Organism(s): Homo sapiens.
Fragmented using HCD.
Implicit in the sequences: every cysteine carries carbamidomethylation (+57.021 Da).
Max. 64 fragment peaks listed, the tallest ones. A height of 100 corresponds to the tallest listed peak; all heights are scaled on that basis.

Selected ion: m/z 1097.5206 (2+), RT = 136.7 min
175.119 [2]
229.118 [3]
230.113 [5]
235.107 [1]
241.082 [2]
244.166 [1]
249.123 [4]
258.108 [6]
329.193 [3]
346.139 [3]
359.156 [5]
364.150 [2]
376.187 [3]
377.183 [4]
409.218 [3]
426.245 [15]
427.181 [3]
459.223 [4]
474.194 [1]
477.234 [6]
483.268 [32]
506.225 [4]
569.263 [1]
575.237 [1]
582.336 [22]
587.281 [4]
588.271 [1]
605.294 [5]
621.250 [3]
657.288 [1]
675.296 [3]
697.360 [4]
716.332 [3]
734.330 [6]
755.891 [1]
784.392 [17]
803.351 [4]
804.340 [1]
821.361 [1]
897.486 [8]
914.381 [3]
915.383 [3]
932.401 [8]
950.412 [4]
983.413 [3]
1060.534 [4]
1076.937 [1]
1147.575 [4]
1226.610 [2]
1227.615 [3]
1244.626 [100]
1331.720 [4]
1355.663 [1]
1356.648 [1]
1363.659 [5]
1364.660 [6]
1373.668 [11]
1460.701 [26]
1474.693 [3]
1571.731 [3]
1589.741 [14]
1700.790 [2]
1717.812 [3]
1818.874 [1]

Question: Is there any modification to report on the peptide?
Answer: No.

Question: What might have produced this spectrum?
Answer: LDFTQESEPSYISDVGPPGR - 99%

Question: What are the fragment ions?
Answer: y_1 = 175.12 | b_2 = 229.12 | internal TQ = 230.11 | internal FT = 249.12 | internal QE = 258.11 | y_3 = 329.19 | internal DFT-H2O = 346.14 | internal TQE = 359.16 | internal DFT = 364.15 | b_3 = 376.19 | internal FTQ = 377.18 | y_4-NH3 = 409.22 | y_4 = 426.25 | b_4-H2O = 459.22 | b_4 = 477.23 | y_5 = 483.27 | internal FTQE = 506.23 | y_6 = 582.34 | b_5-H2O = 587.28 | b_5-NH3 = 588.27 | b_5 = 605.29 | y_7 = 697.36 | b_6-H2O = 716.33 | b_6 = 734.33 | y_8 = 784.39 | b_7-H2O = 803.35 | b_7-NH3 = 804.34 | b_7 = 821.36 | y_9 = 897.49 | b_8-H2O = 932.40 | b_8 = 950.41 | y_10 = 1060.53 | y_11 = 1147.58 | y_12-H2O = 1226.61 | y_12-H2O isotope = 1227.62 | y_12 = 1244.63 | y_13-H2O = 1355.66 | y_13-NH3 = 1356.65 | y_13 = 1373.67 | y_14 = 1460.70 | y_15-H2O = 1571.73 | y_15 = 1589.74 | y_16-NH3 = 1700.79 | y_16 = 1717.81

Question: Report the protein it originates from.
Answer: Nuclear pore complex protein Nup93 (NUP93, Q8N1F7), residues 156 to 175.

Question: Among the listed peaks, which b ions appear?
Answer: b2, b3, b4, b5, b6, b7 and b8.